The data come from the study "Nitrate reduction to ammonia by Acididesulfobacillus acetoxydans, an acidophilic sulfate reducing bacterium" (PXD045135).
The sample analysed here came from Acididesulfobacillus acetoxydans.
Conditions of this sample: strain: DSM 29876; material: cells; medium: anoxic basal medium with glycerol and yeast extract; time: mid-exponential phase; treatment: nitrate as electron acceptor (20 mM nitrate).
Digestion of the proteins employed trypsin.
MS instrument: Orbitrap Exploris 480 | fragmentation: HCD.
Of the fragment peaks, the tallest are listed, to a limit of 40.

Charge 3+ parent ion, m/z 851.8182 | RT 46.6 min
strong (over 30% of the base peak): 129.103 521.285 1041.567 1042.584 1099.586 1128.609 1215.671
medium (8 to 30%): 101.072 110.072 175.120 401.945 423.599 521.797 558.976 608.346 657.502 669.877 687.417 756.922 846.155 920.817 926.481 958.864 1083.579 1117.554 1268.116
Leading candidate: DLKEIIREFAPLSPEQAINLTR (prob. 0.60)
Peak labels:
101.072,Q immonium
175.120,y1
521.285,y9 2+
608.346,b10 2+
669.877,y12 2+
687.417,y6
756.922,b13 2+
1041.567,y9
1128.609,y10
1215.671,b10